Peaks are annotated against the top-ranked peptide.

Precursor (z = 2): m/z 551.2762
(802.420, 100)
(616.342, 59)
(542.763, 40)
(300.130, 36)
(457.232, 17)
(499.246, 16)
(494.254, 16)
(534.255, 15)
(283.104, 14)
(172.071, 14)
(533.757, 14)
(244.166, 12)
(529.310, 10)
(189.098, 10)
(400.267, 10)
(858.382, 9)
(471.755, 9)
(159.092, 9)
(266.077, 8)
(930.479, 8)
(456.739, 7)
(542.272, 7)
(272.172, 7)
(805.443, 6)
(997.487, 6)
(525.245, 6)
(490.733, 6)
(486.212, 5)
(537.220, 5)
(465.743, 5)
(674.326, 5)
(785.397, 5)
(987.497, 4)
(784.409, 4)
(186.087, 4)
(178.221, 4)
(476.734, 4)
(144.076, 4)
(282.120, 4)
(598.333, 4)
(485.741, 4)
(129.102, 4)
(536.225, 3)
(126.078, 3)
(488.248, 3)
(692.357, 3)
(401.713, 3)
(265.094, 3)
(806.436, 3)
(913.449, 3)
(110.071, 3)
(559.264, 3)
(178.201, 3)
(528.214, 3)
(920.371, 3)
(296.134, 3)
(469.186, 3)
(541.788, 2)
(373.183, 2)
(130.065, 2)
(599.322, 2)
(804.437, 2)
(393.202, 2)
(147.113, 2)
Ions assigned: y6 802.420; y5 616.342; precursor-NH3^2+ 542.763; b3 300.130; y7-NH3^2+ 457.232; y8^2+ 494.254; b3-NH3 283.104; b2 172.071; y2 244.166; y4 529.310; y3 400.267; b7 858.382; Imm-W 159.092; y7 930.479; y7-H2O^2+ 456.739; precursor-H2O^2+ 542.272; b4 486.212; y7^2+ 465.743; y6-NH3 785.397; y8 987.497; y6-H2O 784.409; internal GQ 186.087; a2 144.076; b3-H2O 282.120; y5-H2O 598.333; y8-NH3^2+ 485.741; y1-H2O 129.102; y6^2+ 401.713; y7-NH3 913.449; internal WSER 559.264; b4-NH3 469.186; internal SER 373.183; y6-NH3^2+ 393.202; y1 147.113
Proposed peptide: NGQWSERPK (prob. 0.99)
Chemical formula: C47H72N16O15 | Theoretical neutral mass: 1100.5363 Da | Error: +1.4 ppm | Bond coverage: 8 of 8 | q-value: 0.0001 | Observed mass: 1100.538 Da | Stretches of unproven order: none

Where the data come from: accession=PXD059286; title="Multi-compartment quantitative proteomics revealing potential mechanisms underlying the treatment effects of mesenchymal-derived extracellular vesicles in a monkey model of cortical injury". Organism of origin: Macaca mulatta. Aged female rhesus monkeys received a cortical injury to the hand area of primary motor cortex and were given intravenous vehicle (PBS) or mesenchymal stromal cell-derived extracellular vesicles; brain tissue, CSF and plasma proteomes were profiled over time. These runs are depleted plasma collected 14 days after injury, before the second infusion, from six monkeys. Recorded for this sample: material: depleted plasma; health: cortical injury of primary motor cortex; time: 14 days after injury (before second infusion). The sample was digested using trypsin. Fragmentation by HCD; spectra measured on Orbitrap Fusion Lumos.